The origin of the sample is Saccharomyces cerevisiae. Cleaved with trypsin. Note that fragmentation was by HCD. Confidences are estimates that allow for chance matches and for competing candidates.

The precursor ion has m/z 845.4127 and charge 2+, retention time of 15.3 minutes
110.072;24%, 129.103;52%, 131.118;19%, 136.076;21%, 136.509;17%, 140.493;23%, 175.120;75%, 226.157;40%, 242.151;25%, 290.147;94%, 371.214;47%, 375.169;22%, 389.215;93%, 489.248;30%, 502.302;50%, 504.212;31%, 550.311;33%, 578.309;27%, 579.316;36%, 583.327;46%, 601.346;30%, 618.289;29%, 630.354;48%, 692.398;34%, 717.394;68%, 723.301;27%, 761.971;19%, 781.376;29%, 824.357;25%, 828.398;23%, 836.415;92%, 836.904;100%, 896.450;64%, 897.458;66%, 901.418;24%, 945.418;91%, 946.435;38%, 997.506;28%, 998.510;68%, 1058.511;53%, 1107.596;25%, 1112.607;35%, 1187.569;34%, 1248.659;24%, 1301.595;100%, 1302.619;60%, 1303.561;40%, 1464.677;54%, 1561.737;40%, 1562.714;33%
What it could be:
1. KPYNELTPEEQGER: firm, 99%
Monoisotopic mass: 1688.8006 Da
Precursor mass error: +6.1 ppm
Cleavages seen: 9 of 13
Source protein: Mitochondrial import inner membrane translocase subunit TIM22 (TIM22, Q12328)
Location: 17-30
Measured neutral mass: 1688.811 Da
Order not shown by the fragments: T7-E9, Q11-E13
What each peak is:
110.072;24% n/a, 129.103;52% n/a, 131.118;19% n/a, 136.076;21% immonium Y, 136.509;17% n/a, 140.493;23% n/a, 175.120;75% y_1, 226.157;40% b_2, 242.151;25% n/a, 290.147;94% n/a, 371.214;47% b_3-H2O, 375.169;22% internal PYN, 389.215;93% b_3, 489.248;30% y_4, 502.302;50% n/a, 504.212;31% internal PYNE, 550.311;33% n/a, 578.309;27% n/a, 579.316;36% n/a, 583.327;46% n/a, 601.346;30% n/a, 618.289;29% y_5, 630.354;48% n/a, 692.398;34% n/a, 717.394;68% n/a, 723.301;27% n/a, 761.971;19% n/a, 781.376;29% y_13++, 824.357;25% n/a, 828.398;23% n/a, 836.415;92% p-H2O++, 836.904;100% p-NH3++, 896.450;64% n/a, 897.458;66% n/a, 901.418;24% n/a, 945.418;91% y_8, 946.435;38% n/a, 997.506;28% n/a, 998.510;68% n/a, 1058.511;53% y_9, 1107.596;25% n/a, 1112.607;35% n/a, 1187.569;34% y_10, 1248.659;24% n/a, 1301.595;100% y_11, 1302.619;60% n/a, 1303.561;40% n/a, 1464.677;54% y_12, 1561.737;40% y_13, 1562.714;33% n/a